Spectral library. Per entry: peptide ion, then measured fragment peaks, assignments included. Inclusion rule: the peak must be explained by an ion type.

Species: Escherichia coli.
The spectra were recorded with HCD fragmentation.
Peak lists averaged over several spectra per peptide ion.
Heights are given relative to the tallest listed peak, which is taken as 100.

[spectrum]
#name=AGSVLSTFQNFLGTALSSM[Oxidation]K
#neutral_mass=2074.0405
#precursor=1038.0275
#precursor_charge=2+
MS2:
147.113/7.6 = y1
198.087/18.8 = b3-H2O
216.098/29.5 = b3
226.119/12.1 = internal GSV-H2O
244.130/8.3 = internal GSV
276.135/8.1 = y2-H2O
287.172/33.8 = a4
294.148/17.1 = y2
297.156/73.8 = b4-H2O
315.166/54.4 = b4
357.216/11.8 = internal GSVL
381.180/35.9 = y3
400.256/45.4 = a5
404.214/22.6 = y4-CH4SO
410.241/35.8 = b5-H2O
428.250/32.1 = b5
450.200/8.7 = y4-H2O
468.213/75.0 = y4
497.272/17.4 = b6-H2O
515.284/8.4 = b6
517.299/12.0 = y5-CH4SO
581.297/40.1 = y5
588.336/14.9 = y6-CH4SO
598.320/14.3 = b7-H2O
652.334/35.1 = y6
745.388/12.1 = b8-H2O
746.402/42.4 = y8-CH4SO
753.380/19.9 = y7
792.389/7.9 = y8-H2O
810.402/100.0 = y8
859.487/18.5 = y9-CH4SO
891.454/7.4 = b9
923.487/48.3 = y9
1006.548/17.4 = y10-CH4SO
1070.554/30.9 = y10
1120.597/21.7 = y11-CH4SO
1152.566/11.2 = b11
1184.597/46.0 = y11
1248.651/19.0 = y12-CH4SO
1295.631/17.6 = y12-NH3
1312.656/32.6 = y12
1395.725/19.5 = y13-CH4SO
1459.720/33.1 = y13
1496.769/13.6 = y14-CH4SO
1560.771/23.0 = y14
1583.801/17.2 = y15-CH4SO
1647.801/29.2 = y15
Estimated confidence: very high

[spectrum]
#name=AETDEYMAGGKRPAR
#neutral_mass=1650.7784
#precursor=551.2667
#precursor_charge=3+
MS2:
102.055/19.5 = immonium E
136.076/16.8 = immonium Y
173.092/55.0 = a2
175.119/17.7 = y1
201.087/42.6 = b2
217.082/10.4 = internal TD
406.746/15.2 = y8++
472.267/25.4 = y9++
553.798/46.6 = y10++
618.320/53.3 = y11++
675.832/44.9 = y12++
726.356/100.0 = y13++
Estimated confidence: very high